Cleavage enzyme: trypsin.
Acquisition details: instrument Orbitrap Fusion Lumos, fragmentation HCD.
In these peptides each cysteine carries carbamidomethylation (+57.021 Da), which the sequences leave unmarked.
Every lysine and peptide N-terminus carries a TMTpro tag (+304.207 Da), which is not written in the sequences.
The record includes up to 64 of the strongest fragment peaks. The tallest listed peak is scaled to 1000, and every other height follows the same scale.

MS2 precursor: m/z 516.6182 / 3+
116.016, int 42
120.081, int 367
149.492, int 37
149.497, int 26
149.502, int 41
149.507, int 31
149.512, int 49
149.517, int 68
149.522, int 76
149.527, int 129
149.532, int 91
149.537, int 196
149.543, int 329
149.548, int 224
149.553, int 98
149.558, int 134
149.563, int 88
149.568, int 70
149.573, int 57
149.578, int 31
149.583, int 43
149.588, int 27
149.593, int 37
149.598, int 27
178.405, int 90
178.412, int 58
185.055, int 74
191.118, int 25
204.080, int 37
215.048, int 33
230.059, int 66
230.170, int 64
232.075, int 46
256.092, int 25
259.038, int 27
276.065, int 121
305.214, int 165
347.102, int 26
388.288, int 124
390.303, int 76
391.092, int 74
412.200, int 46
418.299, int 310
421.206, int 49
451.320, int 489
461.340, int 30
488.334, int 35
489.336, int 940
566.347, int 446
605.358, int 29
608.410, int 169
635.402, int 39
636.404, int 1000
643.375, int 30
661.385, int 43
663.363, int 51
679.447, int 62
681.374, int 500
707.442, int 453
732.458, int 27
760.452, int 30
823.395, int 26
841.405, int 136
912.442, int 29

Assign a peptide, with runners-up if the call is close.
LAFACDDK
Chance of being right: 99%

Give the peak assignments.
imm F	120.081
internal AC-CO	204.080
internal AC	232.075
internal CD	276.065
tag ion	305.214
internal ACD	347.102
a1	390.303
internal CDD	391.092
y4-H2O(2+)	412.200
b1	418.299
y4(2+)	421.206
y1	451.320
a2	461.340
b2	489.336
y2	566.347
a3	608.410
b3	636.404
y3-H2O	663.363
a4	679.447
y3	681.374
b4	707.442
y4-H2O	823.395
y4	841.405
y5	912.442

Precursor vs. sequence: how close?
Error +1.1 ppm vs. calculated m/z 516.6176.

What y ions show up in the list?
y1, y2, y3, y4 and y5.

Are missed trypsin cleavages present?
None.

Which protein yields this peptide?
THO complex subunit 3 (THOC3, Q96J01), residues 322 to 329.